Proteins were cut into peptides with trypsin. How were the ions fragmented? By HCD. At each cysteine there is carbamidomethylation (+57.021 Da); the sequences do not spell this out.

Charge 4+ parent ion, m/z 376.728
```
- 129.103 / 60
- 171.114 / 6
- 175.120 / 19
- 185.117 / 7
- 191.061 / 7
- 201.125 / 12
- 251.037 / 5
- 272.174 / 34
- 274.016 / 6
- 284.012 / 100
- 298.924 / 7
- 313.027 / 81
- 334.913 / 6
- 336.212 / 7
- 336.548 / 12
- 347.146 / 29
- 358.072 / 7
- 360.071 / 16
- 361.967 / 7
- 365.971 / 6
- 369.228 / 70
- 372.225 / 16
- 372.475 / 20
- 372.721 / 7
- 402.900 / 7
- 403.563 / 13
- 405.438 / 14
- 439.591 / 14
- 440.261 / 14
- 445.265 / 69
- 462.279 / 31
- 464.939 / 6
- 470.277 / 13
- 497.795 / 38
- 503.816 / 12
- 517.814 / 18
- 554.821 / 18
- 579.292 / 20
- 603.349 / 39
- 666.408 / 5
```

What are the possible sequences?
(ac)-KKPNATRPVTPPR
Probability: 99%
Other candidates: n/a

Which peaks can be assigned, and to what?
175.120 y1+, 272.174 y2+, 369.228 y3+, 185.117 y3++, 470.277 y4+, 462.279 y8++, 497.795 y9++, 554.821 y10++, 603.349 y11++, 445.265 y12+++, 171.114 b1+, 517.814 b9++, 372.225 prec-H2O++++, 372.475 prec-NH3++++, 201.125 internal VT

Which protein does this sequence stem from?
Serine/threonine-protein phosphatase PP1-gamma catalytic subunit (PPP1CC, P36873), residues 302 to 314.